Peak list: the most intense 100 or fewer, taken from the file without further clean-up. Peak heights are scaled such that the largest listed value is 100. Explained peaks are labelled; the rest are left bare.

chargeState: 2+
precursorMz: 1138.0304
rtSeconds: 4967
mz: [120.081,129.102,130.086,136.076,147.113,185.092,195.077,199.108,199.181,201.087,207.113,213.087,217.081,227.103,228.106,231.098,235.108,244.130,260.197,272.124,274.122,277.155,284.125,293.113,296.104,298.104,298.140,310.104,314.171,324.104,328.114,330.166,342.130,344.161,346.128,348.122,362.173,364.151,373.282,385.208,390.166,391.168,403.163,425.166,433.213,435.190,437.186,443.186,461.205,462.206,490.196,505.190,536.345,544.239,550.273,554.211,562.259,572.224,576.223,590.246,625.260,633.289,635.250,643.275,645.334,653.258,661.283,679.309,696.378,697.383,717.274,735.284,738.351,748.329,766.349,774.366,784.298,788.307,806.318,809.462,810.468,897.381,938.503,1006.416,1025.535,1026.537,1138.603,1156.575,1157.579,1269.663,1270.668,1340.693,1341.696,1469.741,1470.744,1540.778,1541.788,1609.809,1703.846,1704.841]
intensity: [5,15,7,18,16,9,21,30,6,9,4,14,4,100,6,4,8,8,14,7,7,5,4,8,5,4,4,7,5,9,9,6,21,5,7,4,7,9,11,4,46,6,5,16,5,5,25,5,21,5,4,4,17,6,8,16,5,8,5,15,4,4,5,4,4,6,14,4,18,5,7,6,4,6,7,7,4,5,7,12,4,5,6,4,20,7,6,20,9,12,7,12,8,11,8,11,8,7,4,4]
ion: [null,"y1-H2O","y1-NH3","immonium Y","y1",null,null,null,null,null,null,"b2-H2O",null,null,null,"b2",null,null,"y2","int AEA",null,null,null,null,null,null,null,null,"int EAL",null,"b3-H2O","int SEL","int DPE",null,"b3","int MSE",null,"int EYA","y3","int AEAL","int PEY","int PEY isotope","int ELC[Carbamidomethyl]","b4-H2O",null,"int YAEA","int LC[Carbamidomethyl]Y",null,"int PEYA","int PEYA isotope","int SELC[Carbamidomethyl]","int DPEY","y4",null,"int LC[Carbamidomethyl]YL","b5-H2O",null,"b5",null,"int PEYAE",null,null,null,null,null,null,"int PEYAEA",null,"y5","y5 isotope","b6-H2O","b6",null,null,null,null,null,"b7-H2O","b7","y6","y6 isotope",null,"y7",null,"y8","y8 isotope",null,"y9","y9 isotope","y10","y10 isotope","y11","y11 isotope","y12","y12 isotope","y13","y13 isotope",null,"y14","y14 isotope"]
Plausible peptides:
1. ETDPEYAEALMSELC[Carbamidomethyl]YLIK (99%)
Error: +1.2 ppm
Intensity explained: 61%
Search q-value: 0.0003
Protein match: Methionine--tRNA ligase (metG, Q73NT9)
Protein positions: 478-496
Precursor neutral mass: 2274.046 Da
Stretches of unproven order: E1-T2, P4-E5

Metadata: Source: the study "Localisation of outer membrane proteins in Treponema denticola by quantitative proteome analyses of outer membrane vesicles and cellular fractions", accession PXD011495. Sample origin: Treponema denticola ATCC 35405. The sample: strain: ATCC 35405. The peptides come from proteins digested with trypsin. Instrument = Q Exactive; fragmentation = HCD.